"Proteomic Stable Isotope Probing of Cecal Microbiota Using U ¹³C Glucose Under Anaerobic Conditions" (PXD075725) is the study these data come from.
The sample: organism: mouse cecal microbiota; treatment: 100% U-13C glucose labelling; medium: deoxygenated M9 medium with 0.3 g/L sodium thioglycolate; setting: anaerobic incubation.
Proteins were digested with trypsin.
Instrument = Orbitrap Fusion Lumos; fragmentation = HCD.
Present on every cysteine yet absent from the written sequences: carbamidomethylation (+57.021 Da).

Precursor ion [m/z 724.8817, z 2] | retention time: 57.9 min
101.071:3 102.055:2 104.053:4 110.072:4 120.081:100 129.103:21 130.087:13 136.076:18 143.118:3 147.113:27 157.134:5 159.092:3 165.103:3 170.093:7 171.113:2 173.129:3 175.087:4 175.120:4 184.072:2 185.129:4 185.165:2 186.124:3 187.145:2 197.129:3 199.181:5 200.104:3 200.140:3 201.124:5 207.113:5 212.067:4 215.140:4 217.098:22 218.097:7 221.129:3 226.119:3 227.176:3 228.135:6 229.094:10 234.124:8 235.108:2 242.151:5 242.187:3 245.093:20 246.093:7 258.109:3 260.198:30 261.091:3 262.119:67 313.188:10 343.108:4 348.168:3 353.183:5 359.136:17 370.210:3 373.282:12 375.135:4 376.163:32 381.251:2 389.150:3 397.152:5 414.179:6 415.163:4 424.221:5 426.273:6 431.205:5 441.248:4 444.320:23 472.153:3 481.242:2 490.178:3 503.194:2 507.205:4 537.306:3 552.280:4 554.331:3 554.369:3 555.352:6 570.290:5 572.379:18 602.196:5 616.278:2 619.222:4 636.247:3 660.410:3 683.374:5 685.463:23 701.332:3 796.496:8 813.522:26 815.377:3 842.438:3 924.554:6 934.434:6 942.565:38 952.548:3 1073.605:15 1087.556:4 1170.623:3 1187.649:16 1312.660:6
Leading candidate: FNNMEQLQAIIK (99%)
PTMs: none
Elemental formula: C64H105N17O19S
Calculated mass: 1447.7493 Da
Share of listed intensity explained: 75%
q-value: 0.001
Order taken from the database: F1-N2
Peak assignments:
120.081: F immonium
262.119: b2
942.565: y8
376.163: b3
260.198: y2
147.113: y1
813.522: y7
685.463: y6
444.320: y4
129.103: y1-H2O
245.093: b2-NH3
572.379: y5
359.136: b3-NH3
1187.649: y10
1073.605: y9
130.087: y1-NH3
373.282: y3
229.094: internal NN
313.188: internal LQA
796.496: y7-NH3
234.124: a2
246.093: internal NM
218.097: internal NM-CO
555.352: y5-NH3
426.273: internal LQAI
924.554: y8-H2O
157.134: internal AI-CO
242.151: internal QL
199.181: internal II-CO
507.205: b4
441.248: internal QLQA
185.129: internal AI
104.053: M immonium
375.135: internal NME
619.222: b5-NH3
242.187: y2-H2O
370.210: internal QLQ
258.109: internal EQ
389.150: internal MEQ
537.306: y9^2+
490.178: b4-NH3
1170.623: y10-NH3
227.176: internal II
348.168: a3
261.091: internal ME
636.247: b5
101.071: Q immonium
200.104: internal QA
102.055: E immonium
503.194: internal NMEQ